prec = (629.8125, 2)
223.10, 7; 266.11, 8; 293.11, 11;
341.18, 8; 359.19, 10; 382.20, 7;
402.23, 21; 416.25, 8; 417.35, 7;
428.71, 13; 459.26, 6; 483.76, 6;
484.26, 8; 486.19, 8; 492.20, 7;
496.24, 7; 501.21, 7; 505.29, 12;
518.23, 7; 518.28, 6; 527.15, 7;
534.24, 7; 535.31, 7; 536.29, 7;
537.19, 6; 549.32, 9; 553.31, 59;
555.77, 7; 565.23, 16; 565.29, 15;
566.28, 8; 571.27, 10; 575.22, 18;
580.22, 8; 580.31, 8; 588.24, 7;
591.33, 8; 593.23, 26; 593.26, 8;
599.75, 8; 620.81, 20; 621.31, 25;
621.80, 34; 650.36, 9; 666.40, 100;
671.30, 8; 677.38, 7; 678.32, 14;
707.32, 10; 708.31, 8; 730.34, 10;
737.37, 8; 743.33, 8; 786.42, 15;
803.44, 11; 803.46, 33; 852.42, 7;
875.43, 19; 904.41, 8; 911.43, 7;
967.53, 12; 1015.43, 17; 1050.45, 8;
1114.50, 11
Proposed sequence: EYYHLHLQR (99%)
PTMs: none; Elemental formula: C58H83N17O15; Error: -11.9 ppm; Intensity explained: 43%; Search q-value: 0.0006
Assigned peaks: {"416.25": "y3 +LQR", "553.31": "y4 +H", "666.40": "y5 +L", "402.23": "y6²⁺ +H", "483.76": "y7²⁺ +Y", "565.29": "y8²⁺ +Y", "593.23": "b4", "535.31": "y4-H2O", "536.29": "y4-NH3", "786.42": "y6-NH3", "575.22": "b4-H2O", "534.24": "b8-NH3²⁺", "565.23": "a4", "620.81": "precursor-H2O²⁺", "484.26": "y7²⁺ iso1", "621.31": "precursor-H2O²⁺ iso1"}

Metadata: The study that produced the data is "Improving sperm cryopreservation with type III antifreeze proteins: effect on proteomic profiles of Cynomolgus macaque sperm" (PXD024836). Sample conditions: organism: Macaca fascicularis; material: sperm. Peptides were generated by digestion with trypsin. Mass spectrometer: timsTOF Pro.